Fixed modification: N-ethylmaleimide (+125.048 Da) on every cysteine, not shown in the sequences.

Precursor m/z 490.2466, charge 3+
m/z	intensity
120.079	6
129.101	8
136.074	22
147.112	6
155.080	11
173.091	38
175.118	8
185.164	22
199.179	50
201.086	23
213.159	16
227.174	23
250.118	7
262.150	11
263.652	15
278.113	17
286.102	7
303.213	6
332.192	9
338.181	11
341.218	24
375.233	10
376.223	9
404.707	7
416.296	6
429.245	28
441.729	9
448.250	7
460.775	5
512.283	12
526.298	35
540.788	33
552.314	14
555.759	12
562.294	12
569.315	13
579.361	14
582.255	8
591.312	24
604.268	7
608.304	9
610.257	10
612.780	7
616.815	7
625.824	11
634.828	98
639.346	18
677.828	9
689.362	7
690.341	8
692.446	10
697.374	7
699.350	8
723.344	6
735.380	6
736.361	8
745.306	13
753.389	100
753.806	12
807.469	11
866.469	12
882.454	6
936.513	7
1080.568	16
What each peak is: 634.828 y11^2, 173.091 a2, 540.788 y9^2, 591.312 y10^2, 201.086 b2, 136.074 Imm-Y, 1080.568 y9, 579.361 y4, 512.283 y8^2, 625.824 y11-H2O^2, 807.469 y6, 692.446 y5, 690.341 y12-H2O^2, 699.350 y12^2, 129.101 y1-H2O, 936.513 y7, 303.213 y2, 147.112 y1, 416.296 y3
First choice: AESTGSEDLYIRK (0.99)
Precursor error: -1.7 ppm
Intensity explained: 36%
Bond coverage: 12 of 12
Neutral mass: 1467.718 Da

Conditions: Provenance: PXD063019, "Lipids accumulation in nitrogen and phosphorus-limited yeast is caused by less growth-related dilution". The study covers Yarrowia lipolytica and Rhodotorula toruloides. Experimental condition: strain: IFO0880; material: cells; method: label-free data-dependent acquisition, Orbitrap Fusion Lumos. Peptides were generated by digestion with trypsin. Fragmentation method: HCD.